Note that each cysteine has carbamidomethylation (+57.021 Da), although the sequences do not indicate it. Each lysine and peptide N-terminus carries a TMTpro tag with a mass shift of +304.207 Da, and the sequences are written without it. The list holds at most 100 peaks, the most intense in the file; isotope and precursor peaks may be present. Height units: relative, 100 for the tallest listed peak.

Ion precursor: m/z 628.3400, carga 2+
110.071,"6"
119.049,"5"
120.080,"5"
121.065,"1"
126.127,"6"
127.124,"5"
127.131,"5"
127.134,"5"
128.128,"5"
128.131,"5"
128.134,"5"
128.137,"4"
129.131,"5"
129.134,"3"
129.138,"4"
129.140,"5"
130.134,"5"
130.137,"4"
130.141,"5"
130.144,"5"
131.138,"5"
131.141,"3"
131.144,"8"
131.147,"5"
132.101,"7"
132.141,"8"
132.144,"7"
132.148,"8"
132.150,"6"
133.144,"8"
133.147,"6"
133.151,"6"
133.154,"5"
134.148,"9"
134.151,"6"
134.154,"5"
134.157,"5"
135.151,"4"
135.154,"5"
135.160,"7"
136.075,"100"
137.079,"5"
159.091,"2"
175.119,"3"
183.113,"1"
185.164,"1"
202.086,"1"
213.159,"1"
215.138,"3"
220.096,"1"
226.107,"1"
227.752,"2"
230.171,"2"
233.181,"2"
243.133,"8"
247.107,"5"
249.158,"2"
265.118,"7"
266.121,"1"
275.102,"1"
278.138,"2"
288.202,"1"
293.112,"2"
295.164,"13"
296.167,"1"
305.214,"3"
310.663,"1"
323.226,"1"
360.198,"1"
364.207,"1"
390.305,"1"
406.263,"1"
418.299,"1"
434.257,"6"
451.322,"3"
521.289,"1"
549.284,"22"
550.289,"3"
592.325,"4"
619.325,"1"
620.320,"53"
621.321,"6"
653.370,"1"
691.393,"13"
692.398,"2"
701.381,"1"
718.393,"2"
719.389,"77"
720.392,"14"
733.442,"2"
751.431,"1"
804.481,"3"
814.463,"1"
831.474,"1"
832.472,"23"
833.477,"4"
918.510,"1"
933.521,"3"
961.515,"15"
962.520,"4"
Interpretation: EDAVLEYL (almost certain)
Modified residues: only the fixed ones | Chemical formula: C51[13C]7H91N9[15N]2O19 | Backbone bonds with an ion: 6 of 7 | Protein match: Moesin (MSN, P26038) | Neutral mass: 1254.665 Da | Residues the ladder does not order: Y7-L8
Peak annotations: 136.075 immonium Y, 719.389 b4, 620.320 b3, 832.472 b5, 549.284 b2, 961.515 b6, 720.392 b4 M+1, 295.164 y2, 691.393 a4, 134.148 reporter, 132.141 reporter, 243.133 internal-LE, 133.144 reporter, 131.144 reporter, 132.148 reporter, 265.118 internal-EY-CO, 132.144 reporter, 135.160 reporter, 132.150 reporter, 133.151 reporter, 621.321 b3 M+1, 134.151 reporter, 133.147 reporter, 126.127 reporter, 434.257 b1, 133.154 reporter, 127.124 reporter, 128.134 reporter, 135.154 reporter, 130.141 reporter, 129.131 reporter, 131.138 reporter, 134.154 reporter, 127.131 reporter, 129.140 reporter, 130.134 reporter, 134.157 reporter, 128.128 reporter, 131.147 reporter, 127.134 reporter, 137.079 immonium Y M+1, 130.144 reporter, 128.131 reporter, 129.138 reporter, 135.151 reporter, 833.477 b5 M+1, 592.325 a3, 130.137 reporter, 962.520 b6 M+1, 128.137 reporter, 215.138 internal-LE-CO, 129.134 reporter, 131.141 reporter, 933.521 a6, 550.289 b2 M+1, 305.214 intact tag, 804.481 a5, 293.112 internal-EY, 692.398 a4 M+1, 213.159 internal-VL, 185.164 internal-VL-CO, 296.167 y2 M+1, 275.102 internal-EY-H2O, 266.121 internal-EY-CO M+1, 814.463 b5-H2O, 406.263 a1, 521.289 a2, 701.381 b4-H2O

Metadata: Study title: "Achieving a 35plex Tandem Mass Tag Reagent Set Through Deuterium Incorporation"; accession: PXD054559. The sample derives from Homo sapiens. Conditions of this sample: material: cells. Digest: trypsin. Ion dissociation was performed by HCD.